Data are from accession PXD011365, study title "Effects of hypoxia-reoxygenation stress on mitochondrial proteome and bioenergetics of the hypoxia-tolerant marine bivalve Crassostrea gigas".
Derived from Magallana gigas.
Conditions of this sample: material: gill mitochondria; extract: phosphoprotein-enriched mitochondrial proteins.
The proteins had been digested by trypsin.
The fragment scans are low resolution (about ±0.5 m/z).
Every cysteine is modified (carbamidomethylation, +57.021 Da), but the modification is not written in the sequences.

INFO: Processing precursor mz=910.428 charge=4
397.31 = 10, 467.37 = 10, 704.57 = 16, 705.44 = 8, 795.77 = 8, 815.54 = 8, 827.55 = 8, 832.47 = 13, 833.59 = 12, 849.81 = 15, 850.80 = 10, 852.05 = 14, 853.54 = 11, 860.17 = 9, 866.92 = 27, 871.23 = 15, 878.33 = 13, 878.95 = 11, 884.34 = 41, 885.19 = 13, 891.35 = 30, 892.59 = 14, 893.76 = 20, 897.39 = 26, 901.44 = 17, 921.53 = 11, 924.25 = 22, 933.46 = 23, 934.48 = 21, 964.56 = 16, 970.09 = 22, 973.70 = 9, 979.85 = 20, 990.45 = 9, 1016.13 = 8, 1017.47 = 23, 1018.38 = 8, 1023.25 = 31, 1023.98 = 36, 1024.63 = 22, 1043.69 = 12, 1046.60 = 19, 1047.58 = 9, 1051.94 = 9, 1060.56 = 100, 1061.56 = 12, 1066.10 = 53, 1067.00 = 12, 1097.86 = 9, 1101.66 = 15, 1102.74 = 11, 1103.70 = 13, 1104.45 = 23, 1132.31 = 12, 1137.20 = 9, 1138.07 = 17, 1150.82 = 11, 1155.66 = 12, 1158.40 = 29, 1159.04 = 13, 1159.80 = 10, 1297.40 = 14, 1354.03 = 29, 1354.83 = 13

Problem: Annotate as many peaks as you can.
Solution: y7++ 467.37, y5+ 704.57, y5+ 13C 705.44, y6+ 832.47, y20+++ or y14++ 852.05, y21+++ 884.34, y7+ 933.46, y23+++ 970.09, y24+++ 1023.25, b17-H2O++ 1023.98, y8+ 1046.60, y8+ 13C 1047.58, y25+++ 1066.10, b22++ 1297.40, b23++ 1354.03

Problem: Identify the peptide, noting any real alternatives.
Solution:
#1 ASATLQCQEPNYYHCLKDENGILTQQCLQR	99%

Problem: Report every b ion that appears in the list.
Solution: b22 and b23.

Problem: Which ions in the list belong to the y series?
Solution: y5, y6, y7, y8, y21, y23, y24 and y25.

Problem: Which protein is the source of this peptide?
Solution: Uncharacterized protein (A0A8W8MZC0), residues 39 to 68 (shared; other genes: 2).

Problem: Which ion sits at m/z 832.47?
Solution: At m/z 832.47 the ion is y6+, which denotes the last 6 residues (QQCLQR), charge 1+.